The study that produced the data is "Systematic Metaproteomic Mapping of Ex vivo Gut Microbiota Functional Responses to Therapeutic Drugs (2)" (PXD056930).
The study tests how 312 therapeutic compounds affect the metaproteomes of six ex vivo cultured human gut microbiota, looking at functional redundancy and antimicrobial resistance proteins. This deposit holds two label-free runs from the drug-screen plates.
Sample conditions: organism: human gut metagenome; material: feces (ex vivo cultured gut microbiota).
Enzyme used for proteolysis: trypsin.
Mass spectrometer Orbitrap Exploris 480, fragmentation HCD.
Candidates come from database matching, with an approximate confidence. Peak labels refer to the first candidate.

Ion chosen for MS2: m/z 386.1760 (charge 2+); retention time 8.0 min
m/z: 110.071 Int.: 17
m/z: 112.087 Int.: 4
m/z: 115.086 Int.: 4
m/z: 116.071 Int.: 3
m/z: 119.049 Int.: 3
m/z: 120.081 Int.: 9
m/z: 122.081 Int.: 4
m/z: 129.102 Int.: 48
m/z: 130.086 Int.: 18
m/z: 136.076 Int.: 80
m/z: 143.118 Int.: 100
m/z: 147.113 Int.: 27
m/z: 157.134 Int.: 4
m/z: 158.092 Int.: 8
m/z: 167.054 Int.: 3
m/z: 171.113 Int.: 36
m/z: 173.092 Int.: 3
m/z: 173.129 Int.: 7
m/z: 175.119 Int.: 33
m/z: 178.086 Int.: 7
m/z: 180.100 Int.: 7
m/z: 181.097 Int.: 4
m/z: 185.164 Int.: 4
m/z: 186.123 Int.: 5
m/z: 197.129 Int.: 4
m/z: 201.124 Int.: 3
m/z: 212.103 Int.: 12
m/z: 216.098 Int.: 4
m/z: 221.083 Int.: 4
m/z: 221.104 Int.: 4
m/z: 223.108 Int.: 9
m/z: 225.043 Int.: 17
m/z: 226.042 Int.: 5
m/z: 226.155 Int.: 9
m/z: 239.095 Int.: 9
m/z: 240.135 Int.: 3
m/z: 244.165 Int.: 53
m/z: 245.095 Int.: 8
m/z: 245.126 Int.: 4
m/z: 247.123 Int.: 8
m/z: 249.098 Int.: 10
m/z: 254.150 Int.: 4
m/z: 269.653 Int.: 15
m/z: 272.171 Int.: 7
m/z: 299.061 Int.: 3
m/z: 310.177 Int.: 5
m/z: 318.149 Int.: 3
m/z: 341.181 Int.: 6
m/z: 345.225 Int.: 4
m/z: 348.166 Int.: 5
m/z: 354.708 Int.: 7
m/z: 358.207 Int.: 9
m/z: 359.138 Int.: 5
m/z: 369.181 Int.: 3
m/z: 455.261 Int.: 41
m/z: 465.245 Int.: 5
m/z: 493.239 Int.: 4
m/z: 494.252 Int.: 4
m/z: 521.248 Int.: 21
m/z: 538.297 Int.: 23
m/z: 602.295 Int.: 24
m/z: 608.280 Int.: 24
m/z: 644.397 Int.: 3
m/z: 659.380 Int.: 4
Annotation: 112.087 (imm(R-NH3)), 136.076 (imm(Y)), 158.092 (y1-NH3), 175.119 (y1), 216.098 (internal SGA), 223.108 (a2), 245.126 (y2-NH3), 521.248 (y5), 608.280 (y6)
Top candidate: YSGAMSR (prob. 90%)
Elemental formula: C31H50N10O11S | Theoretical neutral mass: 770.3381 Da | Intensity explained: 23% | Bond coverage: 3 of 6 | Residues the ladder does not order: G3-S6